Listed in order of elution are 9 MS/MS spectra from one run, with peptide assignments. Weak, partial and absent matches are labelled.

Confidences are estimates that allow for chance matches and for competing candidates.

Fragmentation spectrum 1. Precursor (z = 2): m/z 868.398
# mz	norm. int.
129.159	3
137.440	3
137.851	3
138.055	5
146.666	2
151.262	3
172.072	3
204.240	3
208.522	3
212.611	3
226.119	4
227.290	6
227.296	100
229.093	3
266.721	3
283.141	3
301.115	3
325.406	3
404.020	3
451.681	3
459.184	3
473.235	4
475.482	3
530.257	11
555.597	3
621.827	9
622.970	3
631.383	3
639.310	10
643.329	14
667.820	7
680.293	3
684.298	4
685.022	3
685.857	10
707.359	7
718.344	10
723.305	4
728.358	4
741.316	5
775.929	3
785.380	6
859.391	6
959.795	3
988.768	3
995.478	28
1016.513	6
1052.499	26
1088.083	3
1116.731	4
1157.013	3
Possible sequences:
- NGETGPQGPP[+15.9949]GPTGPGGDK	likely, 70%
- anything else	long shot, 30%
Annotated peaks:
| m/z | ion |
|---|---|
| 995.478 | y11 |
| 1052.499 | y12 |
| 530.257 | y6 |
| 718.344 | y16++ |
| 639.310 | y14++ |
| 667.820 | y15++ |
| 859.391 | p-H2O++ |
| 785.380 | y9 |
| 741.316 | b8 |
| 723.305 | b8-H2O |
| 728.358 | y8 |
| 684.298 | b7 |
| 473.235 | y5 |
| 301.115 | b3 |
| 459.184 | b5 |
| 283.141 | int. GPQ |
| 172.072 | b2 |

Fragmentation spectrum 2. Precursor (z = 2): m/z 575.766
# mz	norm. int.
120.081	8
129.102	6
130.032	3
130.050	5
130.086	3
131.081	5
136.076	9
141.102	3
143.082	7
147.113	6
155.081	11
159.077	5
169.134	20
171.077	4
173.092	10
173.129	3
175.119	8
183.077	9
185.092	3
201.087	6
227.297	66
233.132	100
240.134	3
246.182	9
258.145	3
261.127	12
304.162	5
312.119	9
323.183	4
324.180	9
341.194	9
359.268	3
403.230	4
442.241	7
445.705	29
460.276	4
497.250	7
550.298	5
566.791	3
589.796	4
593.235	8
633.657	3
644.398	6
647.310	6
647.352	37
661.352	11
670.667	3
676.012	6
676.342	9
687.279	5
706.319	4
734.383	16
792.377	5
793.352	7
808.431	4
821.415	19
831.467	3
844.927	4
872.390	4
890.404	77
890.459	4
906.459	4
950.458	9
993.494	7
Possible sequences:
- M[+15.9949]IPSLC[+47.9847]THGK	very likely, 90%
Molecular formula: C46H79N13O17S2
Explained intensity: 41%
Protein match: Fibrillin-1 (FBN1, P35555)
Residues: 1034-1043
Annotated peaks:
| m/z | ion |
|---|---|
| 233.132 | a2 |
| 890.404 | y8 |
| 445.705 | y8++ |
| 261.127 | b2 |
| 341.194 | y3 |
| 593.235 | y5 |
| 793.352 | y7 |
| 442.241 | y4 |
| 147.113 | y1 |
| 129.102 | y1-H2O |
| 687.279 | int. PSLC[+47.9847]TH |
| 872.390 | y8-H2O |
| 706.319 | y6 |
| 323.183 | y3-H2O |
| 130.086 | y1-NH3 |

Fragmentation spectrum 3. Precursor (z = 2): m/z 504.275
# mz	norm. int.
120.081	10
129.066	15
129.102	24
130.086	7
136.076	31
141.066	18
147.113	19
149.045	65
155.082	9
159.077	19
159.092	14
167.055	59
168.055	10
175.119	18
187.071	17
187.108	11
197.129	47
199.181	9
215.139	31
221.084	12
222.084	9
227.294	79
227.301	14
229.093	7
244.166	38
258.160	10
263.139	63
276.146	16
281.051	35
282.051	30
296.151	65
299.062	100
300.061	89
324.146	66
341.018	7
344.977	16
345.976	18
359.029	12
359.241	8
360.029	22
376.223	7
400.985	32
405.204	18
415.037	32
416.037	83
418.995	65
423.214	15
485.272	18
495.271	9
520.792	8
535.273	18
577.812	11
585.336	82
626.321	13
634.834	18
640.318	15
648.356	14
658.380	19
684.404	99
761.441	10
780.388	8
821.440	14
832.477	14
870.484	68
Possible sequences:
- HWVPELAR	near certain, 98%
Molecular formula: C47H70N14O11
Explained intensity: 25%
Protein match: Lactadherin (MFGE8, Q08431)
Residues: 100-107
Peptide ends: one end was not made by the enzyme
Annotated peaks:
| m/z | ion |
|---|---|
| 684.404 | y6 |
| 585.336 | y5 |
| 870.484 | y7 |
| 324.146 | b2 |
| 296.151 | a2 |
| 405.204 | b3-H2O |
| 175.119 | y1 |
| 423.214 | b3 |
| 159.092 | imm W |
| 495.271 | p-H2O++ |
| 359.241 | y3 |

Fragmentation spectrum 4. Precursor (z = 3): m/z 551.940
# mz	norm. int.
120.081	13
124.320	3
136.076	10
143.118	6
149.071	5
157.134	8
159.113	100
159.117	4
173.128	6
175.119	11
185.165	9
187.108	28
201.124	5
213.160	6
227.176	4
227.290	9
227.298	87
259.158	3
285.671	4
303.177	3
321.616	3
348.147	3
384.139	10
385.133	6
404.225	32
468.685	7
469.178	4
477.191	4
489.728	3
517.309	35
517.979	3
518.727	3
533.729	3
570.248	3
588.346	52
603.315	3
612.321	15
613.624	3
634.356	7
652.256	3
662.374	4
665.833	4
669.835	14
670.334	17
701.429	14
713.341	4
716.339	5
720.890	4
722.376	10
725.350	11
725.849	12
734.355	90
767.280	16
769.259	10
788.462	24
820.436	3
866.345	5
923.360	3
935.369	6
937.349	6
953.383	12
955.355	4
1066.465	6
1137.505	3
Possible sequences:
- SVEDAQDVSLALTQR and a sodium ion in place of a proton (+21.982 Da), position not fixed by the fragments	very likely, 90%
Protein match: Collagen alpha-3(VI) chain (COL6A3, P12111)
Residues: 1755-1769
Annotated peaks:
| m/z | ion |
|---|---|
| 159.113 | a2 |
| 734.355 | y13++ |
| 588.346 | y5 |
| 517.309 | y4 |
| 404.225 | y3 |
| 187.108 | b2 |
| 788.462 | y7 |
| 670.334 | y12++ isotope |
| 767.280 | b7 |
| 612.321 | y11++ |
| 701.429 | y6 |
| 669.835 | y12++ |
| 725.849 | y13-NH3++ |
| 953.383 | b9 |
| 725.350 | y13-H2O++ |
| 175.119 | y1 |
| 1066.465 | b10 |
| 173.128 | int. SL-CO |
| 935.369 | b9-H2O |
| 201.124 | int. SL |
| 866.345 | b8 |
| 285.671 | y5-H2O++ |
| 1137.505 | b11 |
| 303.177 | y2 |
| 259.158 | y4++ |
| 603.315 | y11-H2O++ |

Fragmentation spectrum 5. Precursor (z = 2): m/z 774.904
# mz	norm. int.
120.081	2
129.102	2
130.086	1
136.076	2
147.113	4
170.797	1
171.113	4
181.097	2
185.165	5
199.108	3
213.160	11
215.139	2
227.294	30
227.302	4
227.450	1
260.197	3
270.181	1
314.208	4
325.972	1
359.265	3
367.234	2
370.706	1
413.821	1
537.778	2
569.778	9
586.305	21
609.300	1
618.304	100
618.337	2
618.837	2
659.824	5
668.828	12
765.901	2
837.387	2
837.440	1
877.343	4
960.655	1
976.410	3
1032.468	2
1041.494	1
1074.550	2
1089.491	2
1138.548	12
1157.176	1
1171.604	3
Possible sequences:
- VLTPPM[+15.9949]GTVM[+31.9898]DVLK	very likely, 85%
- anything else	long shot, 15%
Molecular formula: C67H117N15O22S2
Explained intensity: 77%
Protein match: Transforming growth factor-beta-induced protein ig-h3 (TGFBI, Q15582)
Residues: 497-510
Annotated peaks:
| m/z | ion |
|---|---|
| 618.304 | y11++ |
| 586.305 | y11-CH4SO++ |
| 1138.548 | y10 |
| 668.828 | y12++ |
| 213.160 | b2 |
| 569.778 | y10++ |
| 185.165 | a2 |
| 659.824 | y12-H2O++ |
| 314.208 | b3 |
| 147.113 | y1 |
| 171.113 | int. TP-CO |
| 1171.604 | y11-CH4SO |
| 260.197 | y2 |
| 199.108 | int. TP |
| 359.265 | y3 |
| 129.102 | y1-H2O |
| 765.901 | p-H2O++ |
| 181.097 | int. TP-H2O |
| 1074.550 | y10-CH4SO |
| 537.778 | y10-CH4SO++ |
| 215.139 | int. LT |
| 837.440 | y7 |
| 130.086 | y1-NH3 |
| 1041.494 | y9 |
| 609.300 | y11-H2O++ |

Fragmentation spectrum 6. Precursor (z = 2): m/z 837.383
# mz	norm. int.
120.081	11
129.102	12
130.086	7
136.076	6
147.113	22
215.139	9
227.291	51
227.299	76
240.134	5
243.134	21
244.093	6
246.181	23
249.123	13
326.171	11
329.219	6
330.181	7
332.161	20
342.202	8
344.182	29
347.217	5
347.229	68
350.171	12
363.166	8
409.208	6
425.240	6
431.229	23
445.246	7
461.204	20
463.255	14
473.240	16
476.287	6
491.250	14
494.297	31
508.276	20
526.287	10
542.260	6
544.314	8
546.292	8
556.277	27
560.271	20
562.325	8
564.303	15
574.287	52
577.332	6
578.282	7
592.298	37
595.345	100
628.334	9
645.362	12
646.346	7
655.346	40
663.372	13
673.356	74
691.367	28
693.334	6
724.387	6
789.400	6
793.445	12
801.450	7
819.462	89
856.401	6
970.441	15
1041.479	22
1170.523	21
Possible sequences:
- AGDFLEANYM[+31.9898]NLQR	toss-up, 40%
- anything else	toss-up, 60%
Annotated peaks:
| m/z | ion |
|---|---|
| 1041.479 | y8 |
| 1170.523 | y9 |
| 970.441 | y7 |
| 120.081 | imm F |
| 856.401 | y6 |
| 244.093 | b3 |
| 136.076 | imm Y |
| 693.334 | y5 |

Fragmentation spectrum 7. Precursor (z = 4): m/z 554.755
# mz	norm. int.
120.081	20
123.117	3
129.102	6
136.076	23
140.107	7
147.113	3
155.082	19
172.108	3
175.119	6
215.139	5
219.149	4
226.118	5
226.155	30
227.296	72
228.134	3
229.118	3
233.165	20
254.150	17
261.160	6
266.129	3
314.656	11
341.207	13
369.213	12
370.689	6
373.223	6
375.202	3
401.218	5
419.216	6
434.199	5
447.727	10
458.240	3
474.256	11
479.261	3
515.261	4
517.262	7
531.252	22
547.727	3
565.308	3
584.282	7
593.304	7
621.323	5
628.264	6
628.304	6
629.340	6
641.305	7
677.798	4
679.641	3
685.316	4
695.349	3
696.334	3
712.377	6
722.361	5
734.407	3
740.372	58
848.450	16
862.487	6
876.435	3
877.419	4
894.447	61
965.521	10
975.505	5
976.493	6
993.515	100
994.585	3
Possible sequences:
- YGGLHFSDQVEVFSPPGSDR with a sodium ion in place of a proton (+21.982 Da) (unlocalised)	toss-up, 40%
- anything else	toss-up, 60%
Annotated peaks:
| m/z | ion |
|---|---|
| 136.076 | imm Y |
| 531.252 | y5 |
| 120.081 | imm F |
| 314.656 | y6++ |
| 175.119 | y1 |
| 628.264 | b11++ |
| 628.304 | y6 |
| 434.199 | y4 |
| 677.798 | b12++ |
| 266.129 | y5++ |

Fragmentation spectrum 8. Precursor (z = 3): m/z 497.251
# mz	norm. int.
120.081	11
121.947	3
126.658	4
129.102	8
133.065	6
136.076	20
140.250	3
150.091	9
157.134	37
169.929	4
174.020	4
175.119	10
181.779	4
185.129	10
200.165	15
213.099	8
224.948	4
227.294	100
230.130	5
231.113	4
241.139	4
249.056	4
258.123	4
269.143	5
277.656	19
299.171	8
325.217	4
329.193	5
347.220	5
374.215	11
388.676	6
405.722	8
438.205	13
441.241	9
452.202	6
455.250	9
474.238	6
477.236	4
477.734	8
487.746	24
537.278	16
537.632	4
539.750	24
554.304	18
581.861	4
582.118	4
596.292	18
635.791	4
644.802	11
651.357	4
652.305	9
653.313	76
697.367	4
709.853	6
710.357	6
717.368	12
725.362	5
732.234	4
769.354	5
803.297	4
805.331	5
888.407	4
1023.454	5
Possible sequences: unknown

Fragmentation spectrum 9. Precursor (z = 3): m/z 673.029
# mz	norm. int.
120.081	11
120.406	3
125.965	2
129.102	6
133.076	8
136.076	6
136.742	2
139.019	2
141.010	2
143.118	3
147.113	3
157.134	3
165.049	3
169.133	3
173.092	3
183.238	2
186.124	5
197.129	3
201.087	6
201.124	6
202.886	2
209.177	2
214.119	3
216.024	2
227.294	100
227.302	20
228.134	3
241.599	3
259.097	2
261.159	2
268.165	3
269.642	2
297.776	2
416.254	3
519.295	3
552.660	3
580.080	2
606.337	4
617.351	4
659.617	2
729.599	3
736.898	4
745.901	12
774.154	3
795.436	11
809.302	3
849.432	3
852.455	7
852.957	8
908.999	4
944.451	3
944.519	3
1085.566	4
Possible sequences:
- EAINVEQAFQTIARN[+0.9840]ALK	likely, 65%
- EAINVEQAFQ[+0.9840]TIARNALK	long shot, 20%
- anything else	long shot, 15%
These differ only in where the modification sits.
Protein match: Ras-related protein Rab-7a (RAB7A, P51149)
Residues: 158-175
Annotated peaks for the first candidate:
| m/z | ion |
|---|---|
| 745.901 | y13++ |
| 120.081 | imm F |
| 795.436 | y14++ |
| 852.957 | y15++ isotope |
| 852.455 | y15++ |
| 129.102 | y1-H2O |
| 201.087 | b2 |
| 736.898 | y13-H2O++ |
| 617.351 | y11++ |
| 908.999 | y16++ |
| 606.337 | y16+++ |
| 147.113 | y1 |
| 944.519 | y17++ |
| 173.092 | a2 |

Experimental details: The sample comes from Homo sapiens. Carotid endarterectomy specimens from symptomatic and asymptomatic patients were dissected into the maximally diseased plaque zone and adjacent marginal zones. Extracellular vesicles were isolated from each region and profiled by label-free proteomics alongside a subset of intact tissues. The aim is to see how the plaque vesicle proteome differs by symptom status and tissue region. Digest: trypsin. MS/MS on Orbitrap Exploris 480, fragmentation by HCD.